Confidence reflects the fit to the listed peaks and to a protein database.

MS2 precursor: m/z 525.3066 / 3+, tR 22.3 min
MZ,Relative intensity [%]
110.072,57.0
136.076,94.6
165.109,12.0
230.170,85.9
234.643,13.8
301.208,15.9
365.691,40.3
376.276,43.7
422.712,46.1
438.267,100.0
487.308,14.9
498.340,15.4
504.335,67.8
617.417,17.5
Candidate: [+229.1629]-AHYENIIQK[+229.1629]
Probability: 99%
Elemental formula: C66[13C]8H118N16[15N]2O19
Calculated mass: 1572.9030 Da
Share of listed intensity explained: 93%
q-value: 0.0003
Species: Danio rerio
Residues the ladder does not order: Y3-E4
Fragment assignments:
mz,ion
110.072,Imm-H
136.076,Imm-Y
230.170,intact tag
301.208,b1
365.691,b4(2+)
376.276,y1
422.712,b5(2+)
438.267,b2
487.308,y2-NH3
504.335,y2
617.417,y3

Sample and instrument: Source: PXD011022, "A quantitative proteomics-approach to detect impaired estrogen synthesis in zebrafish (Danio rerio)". The biological source of the sample is Danio rerio. Sample conditions: material: testis; time: 21 days exposure. Protease used: trypsin. Acquisition instrument: Q Exactive.